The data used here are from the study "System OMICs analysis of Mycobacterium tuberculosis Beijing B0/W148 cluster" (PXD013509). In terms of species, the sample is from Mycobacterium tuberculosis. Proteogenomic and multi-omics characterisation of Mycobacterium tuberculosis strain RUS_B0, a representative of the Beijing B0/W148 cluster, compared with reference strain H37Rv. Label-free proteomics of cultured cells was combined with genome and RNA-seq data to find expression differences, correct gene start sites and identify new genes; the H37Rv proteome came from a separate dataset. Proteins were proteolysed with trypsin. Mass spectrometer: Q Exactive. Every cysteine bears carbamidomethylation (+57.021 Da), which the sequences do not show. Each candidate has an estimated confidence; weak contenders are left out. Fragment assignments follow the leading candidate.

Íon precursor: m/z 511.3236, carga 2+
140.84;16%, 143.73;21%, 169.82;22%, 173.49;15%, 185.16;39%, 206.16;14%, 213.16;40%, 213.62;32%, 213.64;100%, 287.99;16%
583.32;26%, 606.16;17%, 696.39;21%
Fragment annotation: a2 = 185.16; b2 = 213.16; y7 = 583.32; y8 = 696.39
Shortlist:
  VLLLGPPGAGK (0.90)
Mods: none
Theoretical neutral mass: 1020.6332 Da
Error: -0.5 ppm
Explained intensity: 33%
Bonds covered: 3 of 10
Source protein: Adenylate kinase (adk, P9WKF5)
Location: 3-13
Species: Mycobacterium tuberculosis
Neutral mass: 1020.633 Da
Stretches of unproven order: V1-L2, G5-K11